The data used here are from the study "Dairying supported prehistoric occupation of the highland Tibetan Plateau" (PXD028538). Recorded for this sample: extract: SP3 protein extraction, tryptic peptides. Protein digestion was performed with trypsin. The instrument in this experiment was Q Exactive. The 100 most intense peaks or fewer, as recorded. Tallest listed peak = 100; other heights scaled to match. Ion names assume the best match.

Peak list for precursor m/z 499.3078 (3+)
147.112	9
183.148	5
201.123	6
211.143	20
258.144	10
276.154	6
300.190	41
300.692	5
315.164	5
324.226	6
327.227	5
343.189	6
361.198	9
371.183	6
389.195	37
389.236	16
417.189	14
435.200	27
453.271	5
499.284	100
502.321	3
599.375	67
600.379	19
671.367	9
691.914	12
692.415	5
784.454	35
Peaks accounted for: 147.11 y1 +K, 276.15 y2 +E, 389.24 y3 +L, 502.32 y4 +L, 599.38 y5 +P, 300.19 y5(2+), 691.91 y12(2+), 201.12 b2 +IS, 315.16 b3 +N, 671.37 b6 +IKD, 784.45 b7 +L, 258.14 y2-18, 183.15 internal LP-28, 211.14 internal LP, 324.23 internal LLP, 453.27 internal PLLE, 300.69 y5(2+) isotope, 600.38 y5 isotope, 692.42 y12(2+) isotope
Rank 1: ISNIKDLLPLLEK
Certainty: 99%
Runners-up: none
Molecular formula: C69H122N16O20
Mass error: -0.4 ppm
Cleavages seen: 10 of 12
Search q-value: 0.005